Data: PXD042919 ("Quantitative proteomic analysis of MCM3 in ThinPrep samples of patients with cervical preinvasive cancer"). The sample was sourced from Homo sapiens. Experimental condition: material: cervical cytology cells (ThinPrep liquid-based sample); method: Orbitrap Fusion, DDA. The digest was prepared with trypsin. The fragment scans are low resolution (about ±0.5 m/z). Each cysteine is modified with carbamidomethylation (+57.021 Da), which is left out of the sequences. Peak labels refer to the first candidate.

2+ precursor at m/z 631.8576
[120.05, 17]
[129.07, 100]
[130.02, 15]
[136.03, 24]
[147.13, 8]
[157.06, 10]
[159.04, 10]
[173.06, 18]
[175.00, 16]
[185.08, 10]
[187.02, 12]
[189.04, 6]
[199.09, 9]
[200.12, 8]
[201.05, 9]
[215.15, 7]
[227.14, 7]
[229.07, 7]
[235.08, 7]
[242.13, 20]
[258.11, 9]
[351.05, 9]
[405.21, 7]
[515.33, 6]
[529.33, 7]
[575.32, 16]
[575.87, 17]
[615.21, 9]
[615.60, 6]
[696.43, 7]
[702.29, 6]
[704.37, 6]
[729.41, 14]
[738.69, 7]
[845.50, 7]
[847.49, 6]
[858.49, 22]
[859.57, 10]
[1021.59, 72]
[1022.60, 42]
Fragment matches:
175.00,y(1) +R
615.21,y(5)
729.41,y(6) +N
858.49,y(7) +E
1021.59,y(8) +Y
575.32,y(9)++ +K
242.13,b(2) +LK
405.21,b(3) +Y
157.06,y(1)-H2O
136.03,imm. Y
859.57,y(7) 13C
1022.60,y(8) 13C
Call: LKYENE[Methyl]LALR
Confidence in the match: 0.80
Competing matches: none found